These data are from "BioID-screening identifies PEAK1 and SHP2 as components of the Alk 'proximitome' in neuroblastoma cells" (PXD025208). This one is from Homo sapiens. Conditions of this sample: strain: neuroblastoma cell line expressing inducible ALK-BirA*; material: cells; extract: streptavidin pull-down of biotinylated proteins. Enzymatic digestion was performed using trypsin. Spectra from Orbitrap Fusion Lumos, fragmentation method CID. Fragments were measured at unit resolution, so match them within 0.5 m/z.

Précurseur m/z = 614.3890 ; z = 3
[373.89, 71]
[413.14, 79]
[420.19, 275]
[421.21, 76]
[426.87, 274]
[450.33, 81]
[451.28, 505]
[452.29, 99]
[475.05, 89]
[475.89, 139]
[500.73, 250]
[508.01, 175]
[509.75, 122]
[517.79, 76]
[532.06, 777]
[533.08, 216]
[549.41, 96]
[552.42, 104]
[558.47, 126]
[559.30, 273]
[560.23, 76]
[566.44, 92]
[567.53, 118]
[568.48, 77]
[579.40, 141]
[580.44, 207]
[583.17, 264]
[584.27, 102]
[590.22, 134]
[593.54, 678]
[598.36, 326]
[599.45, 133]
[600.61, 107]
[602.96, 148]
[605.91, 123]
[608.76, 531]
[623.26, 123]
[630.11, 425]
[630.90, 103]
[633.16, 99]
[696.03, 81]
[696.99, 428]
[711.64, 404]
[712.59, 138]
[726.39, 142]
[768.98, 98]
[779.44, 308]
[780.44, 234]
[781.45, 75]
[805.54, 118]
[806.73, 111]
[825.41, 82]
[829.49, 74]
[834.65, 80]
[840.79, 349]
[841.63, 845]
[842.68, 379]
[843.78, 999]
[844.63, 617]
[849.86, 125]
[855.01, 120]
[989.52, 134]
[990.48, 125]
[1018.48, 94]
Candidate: (tmtpro)-DK(tmtpro)PLPVPPTLR
Conf.: 95%
PTMs: a TMTpro tag on the N-terminus and a TMTpro tag on K2
Monoisotopic mass: 1840.1431 Da
Intensity explained: 27%
Bonds covered: 5 of 10
Source protein: E3 ubiquitin-protein ligase CBL (CBL, P22681)
Position in protein: 530-540
Precursor neutral mass: 1840.145 Da
Peak annotations:
[373.89, 71] = ?
[413.14, 79] = ?
[420.19, 275] = b1
[421.21, 76] = b1+i
[426.87, 274] = b2(2+)
[450.33, 81] = ?
[451.28, 505] = ?
[452.29, 99] = ?
[475.05, 89] = ?
[475.89, 139] = ?
[500.73, 250] = ?
[508.01, 175] = ?
[509.75, 122] = ?
[517.79, 76] = ?
[532.06, 777] = b4(2+)
[533.08, 216] = ?
[549.41, 96] = ?
[552.42, 104] = ?
[558.47, 126] = ?
[559.30, 273] = ?
[560.23, 76] = ?
[566.44, 92] = ?
[567.53, 118] = ?
[568.48, 77] = ?
[579.40, 141] = ?
[580.44, 207] = b5(2+)
[583.17, 264] = y5
[584.27, 102] = y5+i
[590.22, 134] = ?
[593.54, 678] = ?
[598.36, 326] = ?
[599.45, 133] = ?
[600.61, 107] = ?
[602.96, 148] = ?
[605.91, 123] = ?
[608.76, 531] = parent-H2O(3+)
[623.26, 123] = ?
[630.11, 425] = b6(2+)
[630.90, 103] = ?
[633.16, 99] = ?
[696.03, 81] = ?
[696.99, 428] = ?
[711.64, 404] = y10(2+)
[712.59, 138] = ?
[726.39, 142] = ?
[768.98, 98] = ?
[779.44, 308] = y7
[780.44, 234] = ?
[781.45, 75] = ?
[805.54, 118] = ?
[806.73, 111] = ?
[825.41, 82] = ?
[829.49, 74] = ?
[834.65, 80] = ?
[840.79, 349] = ?
[841.63, 845] = ?
[842.68, 379] = ?
[843.78, 999] = ?
[844.63, 617] = ?
[849.86, 125] = ?
[855.01, 120] = ?
[989.52, 134] = y9
[990.48, 125] = ?
[1018.48, 94] = ?